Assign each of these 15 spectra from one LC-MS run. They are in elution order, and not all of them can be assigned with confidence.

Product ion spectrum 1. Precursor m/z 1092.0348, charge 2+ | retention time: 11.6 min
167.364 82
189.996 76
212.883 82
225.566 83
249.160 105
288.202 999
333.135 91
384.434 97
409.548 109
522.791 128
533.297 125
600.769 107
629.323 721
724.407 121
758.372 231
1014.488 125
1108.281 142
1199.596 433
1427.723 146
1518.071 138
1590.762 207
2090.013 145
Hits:
#1 IYSTQYDINAQKEPEDLR 90%
Explained peaks: a2 (249.160) | y2 (288.202) | y5 (629.323) | y6 (758.372) | y10 (1199.596) | y12 (1427.723) | y13 (1590.762)

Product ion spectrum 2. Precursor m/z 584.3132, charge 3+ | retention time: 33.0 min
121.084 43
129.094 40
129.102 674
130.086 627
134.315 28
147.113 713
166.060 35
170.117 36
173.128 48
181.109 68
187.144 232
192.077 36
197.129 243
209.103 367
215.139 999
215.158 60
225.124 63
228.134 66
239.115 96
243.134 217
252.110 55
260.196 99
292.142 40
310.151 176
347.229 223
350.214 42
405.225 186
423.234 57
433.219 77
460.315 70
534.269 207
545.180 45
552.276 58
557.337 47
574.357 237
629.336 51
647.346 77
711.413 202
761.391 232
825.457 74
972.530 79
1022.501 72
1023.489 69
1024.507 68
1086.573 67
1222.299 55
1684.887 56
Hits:
#1 ELAHTINFNHNLSLK 99%
Explained peaks: y1-H2O (129.102) | y1-NH3 (130.086) | y1 (147.113) | internal-AH-CO (181.109) | internal-AH (209.103) | a2 (215.139) | b2-H2O (225.124) | internal-IN (228.134) | internal-HT (239.115) | b2 (243.134) | internal-NH (252.110) | y2 (260.196) | internal-AHT-H2O (292.142) | internal-AHT (310.151) | y3 (347.229) | internal-LAHT (423.234) | b4-H2O (433.219) | y4 (460.315) | b5-H2O (534.269) | b5 (552.276) | y5-NH3 (557.337) | y5 (574.357) | b6-H2O (647.346) | y6 (711.413) | b7-H2O (761.391) | y7 (825.457) | y8 (972.530) | b9-H2O (1022.501) | b9-NH3 (1023.489) | y9 (1086.573)

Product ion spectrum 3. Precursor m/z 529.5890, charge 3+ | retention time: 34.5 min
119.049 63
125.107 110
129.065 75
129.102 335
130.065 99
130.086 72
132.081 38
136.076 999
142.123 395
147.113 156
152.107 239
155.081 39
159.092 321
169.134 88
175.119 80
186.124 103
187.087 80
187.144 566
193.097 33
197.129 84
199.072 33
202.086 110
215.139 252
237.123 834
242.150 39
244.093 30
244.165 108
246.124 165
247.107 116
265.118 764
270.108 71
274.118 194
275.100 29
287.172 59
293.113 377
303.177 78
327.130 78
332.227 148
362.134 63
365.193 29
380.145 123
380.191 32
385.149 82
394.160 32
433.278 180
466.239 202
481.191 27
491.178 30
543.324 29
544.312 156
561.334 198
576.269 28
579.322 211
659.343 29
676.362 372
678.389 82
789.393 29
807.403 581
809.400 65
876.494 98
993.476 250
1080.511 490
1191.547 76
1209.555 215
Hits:
#1 LTYESWMDQTGKK 99%
Species: Helicobacter pylori
Explained peaks: y1-H2O (129.102) | y1-NH3 (130.086) | Y immonium (136.076) | y1 (147.113) | W immonium (159.092) | internal-GK (186.124) | a2 (187.144) | b2-H2O (197.129) | b2 (215.139) | internal-TY-CO (237.123) | internal-DQ (244.093) | internal-SW-CO (246.124) | internal-TY-H2O (247.107) | internal-TY (265.118) | internal-SW (274.118) | internal-YE-H2O (275.100) | internal-TGK (287.172) | internal-YE (293.113) | y3 (332.227) | internal-YES-H2O (362.134) | internal-YES (380.145) | internal-TYE (394.160) | y4 (433.278) | internal-TYES (481.191) | y5-H2O (543.324) | y5-NH3 (544.312) | y5 (561.334) | b5-H2O (576.269) | y6 (676.362) | y7-H2O (789.393) | y7 (807.403) | y8 (993.476) | y9 (1080.511) | y10-H2O (1191.547) | y10 (1209.555)

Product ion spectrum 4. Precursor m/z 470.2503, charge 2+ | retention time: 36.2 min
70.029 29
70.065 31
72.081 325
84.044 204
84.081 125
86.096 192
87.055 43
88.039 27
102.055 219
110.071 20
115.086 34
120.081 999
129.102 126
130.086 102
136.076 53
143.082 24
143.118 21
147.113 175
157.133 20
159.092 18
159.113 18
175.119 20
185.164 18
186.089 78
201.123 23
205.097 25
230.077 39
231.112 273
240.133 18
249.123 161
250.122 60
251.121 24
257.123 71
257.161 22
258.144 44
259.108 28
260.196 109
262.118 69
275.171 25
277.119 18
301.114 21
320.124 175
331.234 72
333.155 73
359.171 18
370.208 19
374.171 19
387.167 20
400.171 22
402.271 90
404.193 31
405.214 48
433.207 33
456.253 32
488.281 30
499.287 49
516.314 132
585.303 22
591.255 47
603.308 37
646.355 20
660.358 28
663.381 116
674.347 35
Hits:
#1 EFFNAALK 99%
Species: Helicobacter pylori
Explained peaks: E-H2O immonium (84.044) | K-NH3 immonium (84.081) | L/I immonium (86.096) | N immonium (87.055) | a1 (102.055) | internal-AA-CO (115.086) | F immonium (120.081) | y1-H2O (129.102) | y1-NH3 (130.086) | internal-AA (143.082) | y1 (147.113) | internal-NA (186.089) | a2 (249.123) | internal-NAA (257.123) | b2-H2O (259.108) | y2 (260.196) | internal-FN (262.118) | b2 (277.119) | y3 (331.234) | internal-FNA (333.155) | internal-NAAL (370.208) | y4 (402.271) | internal-FNAA (404.193) | y5-NH3 (499.287) | y5 (516.314) | b5-H2O (591.255) | y6-NH3 (646.355) | y6 (663.381)
Probably co-isolated: FGDLVEAADNVQK/3 at m/z 469.24, with b2 (205.097) | y2 (275.171) | b3 (320.124) | b4 (433.207) | y4 (488.281) | y5 (603.308) | y6 (674.347)

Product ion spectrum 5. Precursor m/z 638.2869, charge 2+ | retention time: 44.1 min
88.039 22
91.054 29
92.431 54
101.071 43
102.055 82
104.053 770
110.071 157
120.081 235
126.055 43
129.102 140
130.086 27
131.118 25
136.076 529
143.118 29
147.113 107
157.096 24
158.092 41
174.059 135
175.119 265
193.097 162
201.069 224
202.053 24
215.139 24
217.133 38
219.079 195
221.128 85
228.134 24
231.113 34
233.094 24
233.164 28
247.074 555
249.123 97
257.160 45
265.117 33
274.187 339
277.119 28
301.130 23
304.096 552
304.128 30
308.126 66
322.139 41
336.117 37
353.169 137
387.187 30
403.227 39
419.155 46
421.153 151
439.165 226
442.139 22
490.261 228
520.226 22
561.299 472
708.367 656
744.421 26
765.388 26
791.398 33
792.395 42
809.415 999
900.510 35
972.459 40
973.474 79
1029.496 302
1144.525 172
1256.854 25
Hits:
#1 MDGYTFASEVR 99%
Species: Helicobacter pylori
Explained peaks: D immonium (88.039) | E immonium (102.055) | M immonium (104.053) | F immonium (120.081) | Y immonium (136.076) | y1-NH3 (158.092) | y1 (175.119) | a2 (219.079) | internal-TF-CO (221.128) | internal-TF-H2O (231.113) | b2 (247.074) | internal-TF (249.123) | y2-NH3 (257.160) | internal-YT (265.117) | y2 (274.187) | b3 (304.096) | internal-GYT-H2O (304.128) | internal-GYT (322.139) | internal-DGY (336.117) | internal-ASEV (387.187) | y3 (403.227) | y4 (490.261) | y5 (561.299) | y6 (708.367) | y7-H2O (791.398) | y7-NH3 (792.395) | y7 (809.415) | y9 (1029.496) | y10 (1144.525)

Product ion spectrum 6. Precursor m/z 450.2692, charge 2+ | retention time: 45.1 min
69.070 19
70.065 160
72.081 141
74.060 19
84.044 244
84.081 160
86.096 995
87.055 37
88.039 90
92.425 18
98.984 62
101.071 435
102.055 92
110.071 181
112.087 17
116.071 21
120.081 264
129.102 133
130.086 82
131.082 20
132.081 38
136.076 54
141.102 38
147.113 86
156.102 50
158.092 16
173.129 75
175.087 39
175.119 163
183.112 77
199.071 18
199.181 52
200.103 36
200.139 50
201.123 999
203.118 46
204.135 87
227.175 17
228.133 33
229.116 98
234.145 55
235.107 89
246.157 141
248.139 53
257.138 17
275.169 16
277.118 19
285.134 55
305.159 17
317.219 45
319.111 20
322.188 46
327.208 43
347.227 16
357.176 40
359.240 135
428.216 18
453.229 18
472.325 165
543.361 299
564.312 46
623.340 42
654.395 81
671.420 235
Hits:
#1 DIQALIAR 99%
Explained peaks: Q-NH3 immonium (84.044) | L/I immonium (86.096) | a1 (88.039) | Q immonium (101.071) | R-NH3 immonium (112.087) | y1-NH3 (158.092) | y1 (175.119) | internal-LI-CO (199.181) | internal-QA (200.103) | a2 (201.123) | internal-LI (227.175) | b2 (229.116) | y2 (246.157) | b3 (357.176) | y3 (359.240) | b4 (428.216) | y4 (472.325) | y5 (543.361) | y6 (671.420)

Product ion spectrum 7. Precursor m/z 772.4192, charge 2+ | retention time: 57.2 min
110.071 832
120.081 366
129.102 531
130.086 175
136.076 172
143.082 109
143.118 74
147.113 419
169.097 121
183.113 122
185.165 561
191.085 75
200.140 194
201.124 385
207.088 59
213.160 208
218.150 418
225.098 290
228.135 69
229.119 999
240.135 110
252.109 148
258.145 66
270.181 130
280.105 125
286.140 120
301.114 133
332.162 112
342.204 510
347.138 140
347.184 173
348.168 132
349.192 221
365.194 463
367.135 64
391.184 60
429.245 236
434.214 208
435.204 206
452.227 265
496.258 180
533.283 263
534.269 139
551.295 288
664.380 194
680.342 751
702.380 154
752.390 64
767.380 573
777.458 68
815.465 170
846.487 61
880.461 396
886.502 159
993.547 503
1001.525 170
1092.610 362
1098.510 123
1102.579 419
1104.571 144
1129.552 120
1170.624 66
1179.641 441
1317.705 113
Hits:
#1 INHSVLLSPSFMAK 99%
Explained peaks: H immonium (110.071) | F immonium (120.081) | y1-H2O (129.102) | y1-NH3 (130.086) | y1 (147.113) | internal-VL-CO (185.165) | a2 (200.140) | y2-NH3 (201.124) | internal-HS-H2O (207.088) | internal-VL (213.160) | y2 (218.150) | internal-HS (225.098) | b2 (228.135) | internal-NH (252.109) | y3-NH3 (332.162) | b3-H2O (347.184) | b3-NH3 (348.168) | y3 (349.192) | b3 (365.194) | b4-H2O (434.214) | b4-NH3 (435.204) | b4 (452.227) | y4 (496.258) | b5-H2O (533.283) | b5-NH3 (534.269) | b5 (551.295) | b6 (664.380) | y6 (680.342) | y7 (767.380) | b7 (777.458) | b8-H2O (846.487) | y8 (880.461) | y9 (993.547) | y10 (1092.610) | y11 (1179.641)

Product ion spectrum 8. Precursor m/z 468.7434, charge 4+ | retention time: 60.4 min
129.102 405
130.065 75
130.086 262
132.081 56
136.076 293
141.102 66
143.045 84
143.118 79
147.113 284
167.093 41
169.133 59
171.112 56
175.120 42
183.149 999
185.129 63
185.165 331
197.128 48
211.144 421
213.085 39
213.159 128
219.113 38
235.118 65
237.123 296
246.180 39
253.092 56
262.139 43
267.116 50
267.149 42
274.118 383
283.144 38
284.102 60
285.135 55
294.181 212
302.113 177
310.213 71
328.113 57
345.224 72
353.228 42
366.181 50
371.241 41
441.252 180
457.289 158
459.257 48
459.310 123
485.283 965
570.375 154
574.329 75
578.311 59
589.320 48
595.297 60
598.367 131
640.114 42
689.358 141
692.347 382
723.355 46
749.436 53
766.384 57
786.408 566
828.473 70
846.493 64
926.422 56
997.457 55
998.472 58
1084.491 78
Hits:
#1 IPIVLDHSAC[+57.0215]STHFFK 99%
Explained peaks: y1-H2O (129.102) | y1-NH3 (130.086) | y1 (147.113) | a2 (183.149) | b2 (211.144) | y2 (294.181) | internal-PIV (310.213) | y3 (441.252) | y4 (578.311) | y6 (766.384) | y7 (926.422) | y8 (997.457) | y9 (1084.491)

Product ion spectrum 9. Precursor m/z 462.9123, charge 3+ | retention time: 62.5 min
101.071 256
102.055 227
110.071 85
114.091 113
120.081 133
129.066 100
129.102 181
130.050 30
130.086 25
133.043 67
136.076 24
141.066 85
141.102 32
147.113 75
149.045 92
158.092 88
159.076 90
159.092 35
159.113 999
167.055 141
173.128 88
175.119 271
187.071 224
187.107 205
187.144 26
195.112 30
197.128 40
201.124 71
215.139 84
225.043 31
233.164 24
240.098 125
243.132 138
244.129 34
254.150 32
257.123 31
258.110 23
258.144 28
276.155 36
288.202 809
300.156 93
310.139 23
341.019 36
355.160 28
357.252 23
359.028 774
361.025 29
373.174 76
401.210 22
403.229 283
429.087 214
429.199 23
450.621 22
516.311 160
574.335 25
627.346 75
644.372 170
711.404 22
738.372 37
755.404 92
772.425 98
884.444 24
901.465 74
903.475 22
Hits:
#1 SVGELEQQIDLR 99%
Species: Helicobacter pylori
Explained peaks: Q immonium (101.071) | E immonium (102.055) | y1-NH3 (158.092) | internal-GE-CO (159.076) | a2 (159.113) | y1 (175.119) | internal-GE (187.071) | b2 (187.107) | internal-EL-CO (215.139) | internal-EQ-H2O (240.098) | internal-EL (243.132) | b3 (244.129) | internal-QQ (257.123) | internal-EQ (258.110) | y2 (288.202) | internal-GEL (300.156) | b4-H2O (355.160) | b4 (373.174) | y3 (403.229) | internal-GELE (429.199) | y4 (516.311) | y5-NH3 (627.346) | y5 (644.372) | y6-NH3 (755.404) | y6 (772.425) | y7-NH3 (884.444) | y7 (901.465)

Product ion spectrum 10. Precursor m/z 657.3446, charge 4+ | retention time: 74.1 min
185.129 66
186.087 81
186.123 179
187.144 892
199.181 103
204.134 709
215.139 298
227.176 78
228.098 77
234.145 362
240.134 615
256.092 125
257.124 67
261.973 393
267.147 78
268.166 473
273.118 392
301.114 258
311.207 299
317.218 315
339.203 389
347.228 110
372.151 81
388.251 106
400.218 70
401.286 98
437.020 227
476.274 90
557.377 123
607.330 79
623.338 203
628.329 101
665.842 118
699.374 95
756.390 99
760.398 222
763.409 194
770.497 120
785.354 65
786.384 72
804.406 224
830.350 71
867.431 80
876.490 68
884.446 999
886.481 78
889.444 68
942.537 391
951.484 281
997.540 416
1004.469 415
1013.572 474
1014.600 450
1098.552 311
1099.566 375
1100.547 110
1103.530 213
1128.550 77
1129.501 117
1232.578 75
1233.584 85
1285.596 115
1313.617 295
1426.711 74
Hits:
#1 VGDKVEAGQIIADGPSMDRGELALGK 90%
Species: Helicobacter pylori
Explained peaks: y2-H2O (186.123) | y2 (204.134) | internal-AGQ (257.124) | y3 (317.218) | y4 (388.251) | b4 (400.218) | b6 (628.329) | y13++ (665.842) | b7 (699.374) | b8 (756.390) | b16-H2O++ (760.398) | b9 (884.446) | b10 (997.540)
Probably co-isolated: APAVLGNNEVDEHFELSK/3 at m/z 656.99, with y2 (234.145) | b3 (240.134) | b4 (339.203) | y3 (347.228) | y4 (476.274) | y5 (623.338) | y7 (889.444) | y8 (1004.469) | y9 (1103.530) | y10 (1232.578)

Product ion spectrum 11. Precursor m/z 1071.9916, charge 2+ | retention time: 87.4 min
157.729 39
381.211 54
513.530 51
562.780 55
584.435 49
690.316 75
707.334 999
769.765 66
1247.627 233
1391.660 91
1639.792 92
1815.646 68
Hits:
#1 AGSGC[+57.0215]ATFGSPSSLGVPNDFSK 60%
Explained peaks: y3 (381.211) | y6-NH3 (690.316) | y6 (707.334) | y12 (1247.627) | y14 (1391.660) | y16 (1639.792)

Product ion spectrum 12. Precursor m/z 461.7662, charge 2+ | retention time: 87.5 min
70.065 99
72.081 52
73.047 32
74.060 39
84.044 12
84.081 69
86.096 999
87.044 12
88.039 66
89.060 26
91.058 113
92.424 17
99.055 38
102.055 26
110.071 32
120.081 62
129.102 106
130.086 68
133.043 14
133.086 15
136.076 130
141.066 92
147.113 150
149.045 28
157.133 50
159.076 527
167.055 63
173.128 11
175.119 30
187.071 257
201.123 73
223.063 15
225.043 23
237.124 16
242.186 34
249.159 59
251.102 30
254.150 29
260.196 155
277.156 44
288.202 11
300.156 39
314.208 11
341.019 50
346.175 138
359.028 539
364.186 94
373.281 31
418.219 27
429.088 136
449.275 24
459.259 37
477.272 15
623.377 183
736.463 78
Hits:
#1 DALYSILK 98%
Species: Helicobacter pylori
Explained peaks: K-NH3 immonium (84.081) | L/I immonium (86.096) | a1 (88.039) | y1-H2O (129.102) | y1-NH3 (130.086) | Y immonium (136.076) | y1 (147.113) | a2 (159.076) | internal-SI-CO (173.128) | b2 (187.071) | internal-SI (201.123) | y2-H2O (242.186) | internal-LY-CO (249.159) | internal-YS (251.102) | y2 (260.196) | internal-LY (277.156) | b3 (300.156) | internal-SIL (314.208) | internal-LYS-H2O (346.175) | internal-LYS (364.186) | y3 (373.281) | internal-LYSI (477.272) | y5 (623.377) | y6 (736.463)

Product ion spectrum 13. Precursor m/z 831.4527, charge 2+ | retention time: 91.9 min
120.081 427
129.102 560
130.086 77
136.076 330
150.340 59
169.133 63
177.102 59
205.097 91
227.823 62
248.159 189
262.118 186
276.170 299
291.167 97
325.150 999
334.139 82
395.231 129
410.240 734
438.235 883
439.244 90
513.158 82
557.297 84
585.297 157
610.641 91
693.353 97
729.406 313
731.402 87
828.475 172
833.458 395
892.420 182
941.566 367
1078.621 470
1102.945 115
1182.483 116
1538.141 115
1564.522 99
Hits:
#1 GFELHHIVPLC[+57.0215]LAR 90%
Explained peaks: F immonium (120.081) | a2 (177.102) | b2 (205.097) | b3 (334.139) | y6 (729.406) | y7 (828.475) | y8 (941.566) | y9 (1078.621)

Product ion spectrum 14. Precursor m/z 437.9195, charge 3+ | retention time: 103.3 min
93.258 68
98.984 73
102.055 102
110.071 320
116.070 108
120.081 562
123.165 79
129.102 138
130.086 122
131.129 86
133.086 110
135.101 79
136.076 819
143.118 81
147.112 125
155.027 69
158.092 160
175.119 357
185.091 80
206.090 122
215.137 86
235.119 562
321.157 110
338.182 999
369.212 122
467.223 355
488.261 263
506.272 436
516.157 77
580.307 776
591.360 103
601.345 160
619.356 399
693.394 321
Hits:
#1 HPSIALILEYR 99%
Species: Helicobacter pylori
Explained peaks: E immonium (102.055) | H immonium (110.071) | Y immonium (136.076) | y1-NH3 (158.092) | y1 (175.119) | internal-PS (185.091) | b2 (235.119) | y2-NH3 (321.157) | y2 (338.182) | internal-PSIA (369.212) | y3 (467.223) | b5-H2O (488.261) | b5 (506.272) | y4 (580.307) | a6 (591.360) | b6-H2O (601.345) | b6 (619.356) | y5 (693.394)

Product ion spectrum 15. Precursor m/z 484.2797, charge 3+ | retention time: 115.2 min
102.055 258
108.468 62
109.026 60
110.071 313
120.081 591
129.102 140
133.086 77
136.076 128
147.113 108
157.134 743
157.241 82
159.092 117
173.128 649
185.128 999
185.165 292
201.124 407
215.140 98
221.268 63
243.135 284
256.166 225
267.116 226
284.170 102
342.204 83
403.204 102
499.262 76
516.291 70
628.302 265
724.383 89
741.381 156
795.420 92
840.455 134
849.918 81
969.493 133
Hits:
#1 IALALEVLENTHK 99%
Species: Helicobacter pylori
Explained peaks: E immonium (102.055) | H immonium (110.071) | y1-H2O (129.102) | y1 (147.113) | a2 (157.134) | b2 (185.128) | internal-LE-CO (215.140) | internal-LE (243.135) | internal-ALA (256.166) | y2 (284.170) | internal-LEV (342.204) | y4 (499.262) | y5 (628.302) | y6 (741.381) | y7 (840.455) | y8 (969.493)

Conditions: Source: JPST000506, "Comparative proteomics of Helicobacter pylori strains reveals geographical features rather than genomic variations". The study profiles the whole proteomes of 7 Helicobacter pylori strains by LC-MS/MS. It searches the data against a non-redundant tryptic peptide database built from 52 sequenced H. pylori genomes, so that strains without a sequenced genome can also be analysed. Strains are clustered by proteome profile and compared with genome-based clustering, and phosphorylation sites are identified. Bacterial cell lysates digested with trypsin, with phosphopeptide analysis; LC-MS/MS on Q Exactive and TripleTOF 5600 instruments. Recorded for this sample: organism: Helicobacter pylori. Proteins were cut into peptides with trypsin.